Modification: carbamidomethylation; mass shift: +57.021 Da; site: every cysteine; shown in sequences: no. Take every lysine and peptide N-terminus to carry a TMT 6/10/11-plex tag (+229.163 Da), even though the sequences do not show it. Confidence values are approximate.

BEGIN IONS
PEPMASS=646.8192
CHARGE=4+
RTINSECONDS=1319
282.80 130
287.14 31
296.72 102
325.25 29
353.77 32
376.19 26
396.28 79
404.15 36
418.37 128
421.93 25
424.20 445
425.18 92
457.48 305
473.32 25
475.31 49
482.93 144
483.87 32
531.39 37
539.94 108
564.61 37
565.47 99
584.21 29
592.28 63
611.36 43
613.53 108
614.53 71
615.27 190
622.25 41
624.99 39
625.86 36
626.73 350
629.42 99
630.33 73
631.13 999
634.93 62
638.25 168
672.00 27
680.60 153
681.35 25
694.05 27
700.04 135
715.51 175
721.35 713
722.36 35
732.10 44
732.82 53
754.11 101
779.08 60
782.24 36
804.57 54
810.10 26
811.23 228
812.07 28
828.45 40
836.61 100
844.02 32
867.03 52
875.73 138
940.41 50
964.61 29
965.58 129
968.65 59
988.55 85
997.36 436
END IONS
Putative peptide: GHPAGGEENM(ox)TETDAFYKR (99%)
Formula: C105[13C]8H172N28[15N]2O37S | Calculated monoisotopic mass: 2583.2429 Da | Organism: Homo sapiens | Measured neutral mass: 2583.248 Da
Peak annotations:
- 721.35: y17^3
- 424.20: b2
- 997.36: y15^2
- 457.48: y5^2
- 811.23: y11^2
- 680.60: y9^2
- 482.93: b8^2
- 875.73: y12^2
- 418.37: b7^2
- 613.53: b10^2
- 539.94: b9^2
- 296.72: b4^2
- 754.11: y10^2
- 836.61: b14^2
- 565.47: y7^2
- 425.18: b2 isotope
- 396.28: a2
- 592.28: b4
- 779.08: b13^2
- 968.65: y14^2
- 287.14: b1
- 964.61: b8

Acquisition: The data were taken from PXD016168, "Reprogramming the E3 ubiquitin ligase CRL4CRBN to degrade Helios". Taxon: Homo sapiens. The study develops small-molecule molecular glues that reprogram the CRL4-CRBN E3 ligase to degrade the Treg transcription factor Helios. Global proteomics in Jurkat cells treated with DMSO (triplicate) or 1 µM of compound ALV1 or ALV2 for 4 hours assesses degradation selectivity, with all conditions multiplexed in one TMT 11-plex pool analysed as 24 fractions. Sample details: run type: fraction series; strain: Jurkat; material: cells; health: T-cell acute lymphoblastic leukemia cell line; time: 4 hours; tmt channels: vehicle (DMSO) x3, ALV1 1 µM, ALV2 1 µM; fraction: 3. Protein digestion was performed with trypsin. Fragmentation by CID; spectra measured on Orbitrap Fusion Lumos. Low-resolution MS/MS; allow 0.5 m/z on fragment masses.